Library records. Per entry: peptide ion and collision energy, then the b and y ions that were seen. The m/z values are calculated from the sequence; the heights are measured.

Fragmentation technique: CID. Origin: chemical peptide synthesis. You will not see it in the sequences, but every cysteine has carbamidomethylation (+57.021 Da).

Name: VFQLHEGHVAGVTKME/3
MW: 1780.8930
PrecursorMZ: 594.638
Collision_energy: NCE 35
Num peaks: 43
204.102 15 y3++
247.144 105 b2+
279.101 100 y2+
304.160 33 y5++
313.176 48 b5++
368.189 43 y7++
375.203 141 b3+
406.208 49 b7++
407.196 119 y3+
417.723 69 y8++
474.738 851 b8++
486.253 175 y9++
488.287 234 b4+
508.244 330 y4+
514.763 235 y10++
524.272 766 b9++
559.791 999 b10++
579.285 354 y11++
588.301 325 b11++
607.312 83 y5+
625.346 117 b5+
637.836 215 b12++
647.814 579 y12++
664.333 649 y6+
688.359 219 b13++
704.356 505 y13++
735.371 892 y7+
752.407 301 b14++
754.388 248 b6+
768.385 716 y14++
811.410 117 b7+
817.927 209 b15++
834.439 215 y8+
841.920 134 y15++
948.469 202 b8+
971.498 32 y9+
1028.519 50 y10+
1047.537 17 b9+
1118.574 13 b10+
1157.562 17 y11+
1274.664 29 b12+
1294.621 10 y12+
1375.712 6 b13+

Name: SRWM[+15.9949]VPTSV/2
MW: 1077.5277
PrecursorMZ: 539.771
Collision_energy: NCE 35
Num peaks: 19
205.118 76 y2+
244.140 23 b2+
289.131 1 b4++
306.166 11 y3+
387.192 22 b6++
403.219 920 y4+
430.220 9 b3+
437.716 25 b7++
481.232 582 b8++
496.255 6 y8++
502.287 78 y5+
577.255 66 b4+
649.323 7 y6+
676.324 999 b5+
773.376 10 b6+
835.402 53 y7+
874.424 165 b7+
961.456 44 b8+
991.503 1 y8+

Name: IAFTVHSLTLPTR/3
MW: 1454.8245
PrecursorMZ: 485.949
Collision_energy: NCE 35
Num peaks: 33
175.119 4 y1+
185.128 81 b2+
187.113 17 y3++
243.655 5 y4++
276.167 4 y2+
294.179 3 y5++
332.197 6 b3+
335.190 6 b6++
350.721 1 y6++
373.219 96 y3+
378.706 9 b7++
433.245 9 b4+
435.248 31 b8++
462.767 17 y8++
486.303 1 y4+
512.301 19 y9++
532.313 2 b5+
542.313 26 b10++
562.825 57 y10++
587.351 59 y5+
590.840 1 b11++
636.359 999 y11++
641.364 1 b12++
669.372 4 b6+
671.878 258 y12++
700.435 5 y6+
756.404 8 b7+
787.467 9 y7+
869.488 7 b8+
924.526 3 y8+
970.536 11 b9+
1023.595 1 y9+
1083.620 2 b10+

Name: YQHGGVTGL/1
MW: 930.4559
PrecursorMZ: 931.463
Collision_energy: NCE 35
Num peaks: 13
290.171 20 y3+
292.129 6 b2+
389.239 28 y4+
429.188 118 b3+
446.261 7 y5+
486.210 43 b4+
503.282 36 y6+
543.231 114 b5+
640.341 999 y7+
642.299 707 b6+
743.347 352 b7+
768.400 8 y8+
800.369 330 b8+

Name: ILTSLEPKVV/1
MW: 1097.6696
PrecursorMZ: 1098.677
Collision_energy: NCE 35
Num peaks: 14
328.223 2 b3+
345.250 5 y3+
415.255 5 b4+
442.302 188 y4+
528.339 9 b5+
571.345 17 y5+
657.382 81 b6+
684.429 12 y6+
754.435 8 b7+
771.461 23 y7+
872.509 47 y8+
882.529 48 b8+
981.598 999 b9+
985.593 10 y9+

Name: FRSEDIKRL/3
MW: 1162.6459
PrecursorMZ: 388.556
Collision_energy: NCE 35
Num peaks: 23
132.102 1 y1+
144.605 1 y2++
196.108 1 b3++
208.653 2 y3++
260.629 2 b4++
265.195 420 y4++
304.177 45 b2+
374.685 8 b6++
387.229 1 y6++
391.209 10 b3+
416.298 999 y3+
430.745 35 y7++
438.732 2 b7++
508.796 15 y8++
516.783 75 b8++
520.251 111 b4+
529.382 34 y4+
635.278 459 b5+
644.409 15 y5+
748.362 23 b6+
773.452 1 y6+
860.484 1 y7+
876.457 2 b7+

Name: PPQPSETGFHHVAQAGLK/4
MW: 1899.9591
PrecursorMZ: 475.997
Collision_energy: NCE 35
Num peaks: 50
147.113 20 y1+
159.113 2 y3++
195.113 21 b2+
258.661 22 y5++
260.197 15 y2+
275.164 14 y8+++
294.179 21 y6++
317.218 53 y3+
320.851 14 y9+++
323.171 141 b3+
343.713 53 y7++
369.873 134 y10+++
388.255 130 y4+
388.881 250 y11+++
405.856 18 b11+++
412.243 107 y8++
420.224 122 b4+
422.563 987 y12+++
438.879 70 b12+++
462.558 266 b13+++
465.577 43 y13+++
480.772 35 y9++
505.244 95 b14+++
507.256 137 b5+
516.314 167 y5+
526.939 6 y15+++
539.751 25 b10++
547.930 130 b16+++
554.307 272 y10++
582.817 473 y11++
585.625 16 b17+++
587.351 181 y6+
601.976 100 y17+++
608.281 144 b11++
633.341 999 y12++
636.299 460 b6+
657.815 35 b12++
686.420 48 y7+
693.333 47 b13++
697.862 416 y13++
737.346 35 b7+
741.378 14 y14++
757.363 14 b14++
789.905 31 y15++
792.881 12 b15++
794.368 26 b8+
821.392 45 b16++
823.478 50 y8+
853.934 1 y16++
1078.495 9 b10+

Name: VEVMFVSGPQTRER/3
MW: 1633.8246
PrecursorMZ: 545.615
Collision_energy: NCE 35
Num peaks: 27
175.119 3 y1+
229.118 166 b2+
281.159 1 y4++
304.162 2 y2+
328.187 57 b3+
345.188 1 y5++
393.714 13 y6++
422.225 78 y7++
459.227 24 b4+
460.263 29 y3+
465.741 83 y8++
515.275 85 y9++
561.310 2 y4+
588.810 140 y10++
606.296 16 b5+
654.330 281 y11++
666.342 3 b12++
689.369 2 y5+
703.864 999 y12++
730.864 5 b13++
768.385 94 y13++
786.422 1 y6+
792.396 13 b7+
843.443 1 y7+
849.417 3 b8+
930.475 1 y8+
1029.544 1 y9+

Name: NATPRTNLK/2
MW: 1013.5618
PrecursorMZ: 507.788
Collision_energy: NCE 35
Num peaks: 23
147.113 60 y1+
186.087 222 b2+
238.147 14 y4++
260.197 124 y2+
287.135 181 b3+
316.198 70 y5++
321.172 17 b6++
364.724 171 y6++
374.240 70 y3+
378.193 77 b7++
384.188 84 b4+
415.248 629 y7++
434.735 153 b8++
450.767 361 y8++
475.287 382 y4+
540.289 77 b5+
631.389 138 y5+
641.337 92 b6+
728.441 999 y6+
755.379 144 b7+
829.489 399 y7+
868.464 506 b8+
900.526 25 y8+

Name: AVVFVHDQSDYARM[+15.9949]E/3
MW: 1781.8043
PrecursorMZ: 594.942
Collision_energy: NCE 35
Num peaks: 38
171.113 11 b2+
226.102 1 y3++
261.621 1 y4++
270.181 22 b3+
295.096 3 y2+
343.152 11 y5++
400.666 8 y6++
417.250 9 b4+
444.182 4 y7++
448.735 12 b8++
451.197 18 y3+
492.251 13 b9++
508.211 5 y8++
516.318 5 b5+
522.234 43 y4+
549.764 28 b10++
565.725 15 y9++
631.296 26 b11++
634.254 20 y10++
653.377 3 b6+
666.815 13 b12++
683.788 69 y11++
685.297 44 y5+
744.865 20 b13++
757.322 274 y12++
768.404 2 b7+
800.324 17 y6+
806.857 999 y13++
818.383 24 b14++
856.391 4 y14++
887.356 11 y7+
896.462 7 b8+
983.495 5 b9+
1015.415 1 y8+
1098.521 11 b10+
1130.442 1 y9+
1261.585 1 b11+
1267.501 1 y10+

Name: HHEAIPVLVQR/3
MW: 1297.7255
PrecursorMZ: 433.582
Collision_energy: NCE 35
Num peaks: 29
152.092 1 y2++
175.119 4 y1+
201.627 5 y3++
202.587 1 b3++
238.106 10 b4++
258.169 23 y4++
275.125 5 b2+
294.648 100 b5++
303.178 21 y2+
343.174 97 b6++
356.229 999 y6++
392.709 100 b7++
402.246 77 y3+
404.168 3 b3+
412.771 10 y7++
448.290 12 y8++
449.251 59 b8++
475.205 63 b4+
498.785 27 b9++
512.811 1 y9++
515.330 105 y4+
562.814 7 b10++
588.289 388 b5+
614.398 23 y5+
685.342 1 b6+
711.451 114 y6+
784.410 28 b7+
824.535 1 y7+
897.494 3 b8+

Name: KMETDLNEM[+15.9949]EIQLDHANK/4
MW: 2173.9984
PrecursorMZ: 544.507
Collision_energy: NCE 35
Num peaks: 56
195.096 7 b3++
195.431 7 y5+++
233.126 5 y6+++
235.130 15 y4++
260.143 33 b2+
261.156 23 y2+
292.643 12 y5++
303.134 39 b5++
313.507 8 y8+++
332.193 10 y3+
349.185 44 y6++
356.521 18 y9+++
359.676 124 b6++
389.185 125 b3+
405.533 179 y10+++
413.214 150 y7++
416.697 183 b7++
448.547 444 y11+++
469.252 16 y4+
469.756 570 y8++
481.218 494 b8++
486.561 532 y12+++
490.233 76 b4+
524.256 862 y13+++
534.278 728 y9++
554.736 115 b9++
562.598 22 y14+++
584.279 56 y5+
605.260 700 b5+
607.795 686 y10++
615.278 44 b15+++
619.257 111 b10++
638.957 42 b16+++
639.295 42 y16+++
672.317 999 y11++
675.799 31 b11++
682.975 79 y17+++
697.363 42 y6+
718.344 450 b6+
729.338 812 y12++
739.829 18 b12++
785.880 63 y13++
796.371 15 b13++
825.421 15 y7+
832.387 193 b7+
843.394 13 y14++
853.884 5 b14++
893.917 10 y15++
922.414 4 b15++
938.505 4 y8+
957.932 1 b16++
961.430 41 b8+
1014.954 1 b17++
1067.548 1 y9+
1108.465 1 b9+
1350.592 1 b11+

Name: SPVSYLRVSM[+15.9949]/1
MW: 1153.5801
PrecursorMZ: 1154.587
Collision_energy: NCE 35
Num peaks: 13
352.154 8 y3+
371.193 42 b4+
508.255 4 y4+
534.256 61 b5+
621.339 27 y5+
647.340 156 b6+
784.402 32 y6+
803.441 646 b7+
871.434 77 y7+
902.509 177 b8+
970.503 265 y8+
989.541 999 b9+
1067.555 32 y9+

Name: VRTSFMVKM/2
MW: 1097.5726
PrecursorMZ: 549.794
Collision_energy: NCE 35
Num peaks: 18
256.177 5 b2+
278.153 137 y2+
296.166 10 b5++
328.169 11 y5++
357.224 10 b3+
377.222 48 y3+
411.221 12 b7++
422.209 15 y7++
444.257 97 b4+
500.259 54 y8++
508.262 80 y4+
591.325 38 b5+
655.331 7 y5+
722.365 259 b6+
742.363 43 y6+
821.434 999 b7+
843.410 40 y7+
949.529 120 b8+